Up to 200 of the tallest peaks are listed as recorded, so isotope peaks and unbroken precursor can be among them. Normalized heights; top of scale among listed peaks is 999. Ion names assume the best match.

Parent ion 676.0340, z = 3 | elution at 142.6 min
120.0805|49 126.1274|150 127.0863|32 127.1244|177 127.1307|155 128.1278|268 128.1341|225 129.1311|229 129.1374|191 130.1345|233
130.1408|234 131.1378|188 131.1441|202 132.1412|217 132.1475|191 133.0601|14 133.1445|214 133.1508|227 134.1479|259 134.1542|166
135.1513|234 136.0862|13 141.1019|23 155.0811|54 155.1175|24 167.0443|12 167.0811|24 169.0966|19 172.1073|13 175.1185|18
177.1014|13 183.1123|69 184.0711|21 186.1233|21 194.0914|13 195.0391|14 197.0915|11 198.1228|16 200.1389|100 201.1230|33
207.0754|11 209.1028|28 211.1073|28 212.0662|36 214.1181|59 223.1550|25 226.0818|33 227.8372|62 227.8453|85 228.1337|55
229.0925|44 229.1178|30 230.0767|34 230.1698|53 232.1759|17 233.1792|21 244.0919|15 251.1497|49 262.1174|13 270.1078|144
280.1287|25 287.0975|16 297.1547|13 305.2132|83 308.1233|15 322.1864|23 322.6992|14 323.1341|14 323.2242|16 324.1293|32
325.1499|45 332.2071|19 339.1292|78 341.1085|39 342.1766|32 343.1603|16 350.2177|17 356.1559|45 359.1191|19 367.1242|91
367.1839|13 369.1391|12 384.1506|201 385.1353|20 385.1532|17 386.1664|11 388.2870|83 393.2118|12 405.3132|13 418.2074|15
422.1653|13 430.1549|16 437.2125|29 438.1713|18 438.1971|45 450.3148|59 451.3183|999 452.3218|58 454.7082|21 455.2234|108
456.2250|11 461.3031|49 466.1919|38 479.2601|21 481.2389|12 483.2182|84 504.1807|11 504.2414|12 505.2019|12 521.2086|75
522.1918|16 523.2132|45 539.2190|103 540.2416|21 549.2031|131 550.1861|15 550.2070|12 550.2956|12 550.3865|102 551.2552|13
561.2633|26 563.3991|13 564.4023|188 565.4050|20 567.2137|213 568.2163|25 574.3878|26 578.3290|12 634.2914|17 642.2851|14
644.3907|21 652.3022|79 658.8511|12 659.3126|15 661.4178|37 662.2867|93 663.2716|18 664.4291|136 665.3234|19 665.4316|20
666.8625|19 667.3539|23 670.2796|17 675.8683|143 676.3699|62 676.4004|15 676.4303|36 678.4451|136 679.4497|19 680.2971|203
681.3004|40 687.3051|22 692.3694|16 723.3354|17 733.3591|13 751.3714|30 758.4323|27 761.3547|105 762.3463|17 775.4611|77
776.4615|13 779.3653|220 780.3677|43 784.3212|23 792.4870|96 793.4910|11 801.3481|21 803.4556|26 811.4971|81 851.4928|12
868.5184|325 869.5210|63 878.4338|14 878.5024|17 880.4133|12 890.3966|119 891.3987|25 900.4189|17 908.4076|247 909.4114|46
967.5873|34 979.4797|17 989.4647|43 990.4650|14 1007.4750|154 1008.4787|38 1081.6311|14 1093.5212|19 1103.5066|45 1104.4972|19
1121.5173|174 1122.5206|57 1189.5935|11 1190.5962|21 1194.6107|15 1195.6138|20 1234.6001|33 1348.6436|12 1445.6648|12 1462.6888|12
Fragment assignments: 451.32 -> y1+; 128.13 -> reporter ion; 134.15 -> reporter ion; 908.41 -> b8+; 135.15 -> reporter ion; 130.14 -> reporter ion; 130.13 -> reporter ion; 129.13 -> reporter ion; 133.15 -> reporter ion; 128.13 -> reporter ion; 779.37 -> b7+; 132.14 -> reporter ion; 133.14 -> reporter ion; 567.21 -> b5+; 680.30 -> b6+; 131.14 -> reporter ion; 132.15 -> reporter ion; 129.14 -> reporter ion; 131.14 -> reporter ion; 564.40 -> y2+; 127.12 -> reporter ion; 1121.52 -> b10+; 134.15 -> reporter ion; 127.13 -> reporter ion; 1007.48 -> b9+; 126.13 -> reporter ion; 678.45 -> y3+; 549.20 -> b5-H2O+; 890.40 -> b8-H2O+; 761.35 -> b7-H2O+; 539.22 -> a5+; 200.14 -> internal-NL-CO; 792.49 -> y4+; 662.29 -> b6-H2O+; 305.21 -> whole tag; 652.30 -> a6+; 775.46 -> y4-NH3+; 214.12 -> internal-VN; 452.32 -> y1+ 13C; 1122.52 -> b10+ 13C; 228.13 -> internal-NL; 251.15 -> internal-HL; 909.41 -> b8+ 13C; 325.15 -> internal-EVN-H2O; 1103.51 -> b10-H2O+; 229.09 -> internal-NN; 989.46 -> b9-H2O+; 780.37 -> b7+ 13C; 681.30 -> b6+ 13C; 341.11 -> b3-H2O+; 1008.48 -> b9+ 13C; 661.42 -> y3-NH3+; 230.08 -> internal-ND; 1234.60 -> b11+; 226.08 -> b2-H2O+; 201.12 -> internal-VE-CO; 342.18 -> internal-NLN; 324.13 -> internal-DAH; 229.12 -> internal-VE; 751.37 -> a7+; 437.21 -> internal-DAHL; 211.11 -> internal-VE-H2O; 209.10 -> internal-AH; 561.26 -> b10++; 223.16 -> internal-HL-CO; 891.40 -> b8-H2O+ 13C; 568.22 -> b5+ 13C; 322.19 -> internal-AHL; 186.12 -> internal-VN-CO; 454.71 -> b8++; 479.26 -> internal-HLVE; 565.41 -> y2+ 13C; 359.12 -> b3+; 679.45 -> y3+ 13C; 1093.52 -> a10+; 663.27 -> b6-NH3+; 438.17 -> internal-NDAH; 350.22 -> internal-HLV; 979.48 -> a9+; 723.34 -> b13-NH3++; 762.35 -> b7-NH3+; 343.16 -> internal-EVN; 430.15 -> b4+; 550.19 -> b5-NH3+; 244.09 -> b2+; 990.47 -> b9-H2O+ 13C; 776.46 -> y4-NH3+ 13C; 880.41 -> a8+; 1445.66 -> b13-NH3+; 1348.64 -> b12+; 550.21 -> b5-H2O+ 13C; 1462.69 -> b13+; 504.24 -> b9++; 793.49 -> y4+ 13C
Candidate: ENDAHLVEVNLNNIK[TMTpro] - 99%
Chemical formula: C81[13C]7H145N23[15N]2O29
Monoisotopic mass: 2025.0816 Da
Bond coverage: 13 of 14
Source protein: Tropomodulin-3 (TMOD3, Q9NYL9)
Residues: 195-209
Taxon: Homo sapiens
Stretches of unproven order: E1-N2

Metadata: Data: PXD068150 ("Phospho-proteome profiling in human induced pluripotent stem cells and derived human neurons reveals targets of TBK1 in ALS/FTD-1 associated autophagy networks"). Source species: Homo sapiens. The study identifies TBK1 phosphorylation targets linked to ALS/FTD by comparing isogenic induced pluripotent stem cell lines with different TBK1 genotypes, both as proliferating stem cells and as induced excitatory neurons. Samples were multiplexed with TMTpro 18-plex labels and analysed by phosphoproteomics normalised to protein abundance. Experimental condition: method: TMTpro 18-plex, Orbitrap HCD MS2. Cleavage enzyme: trypsin. The data were collected using HCD fragmentation.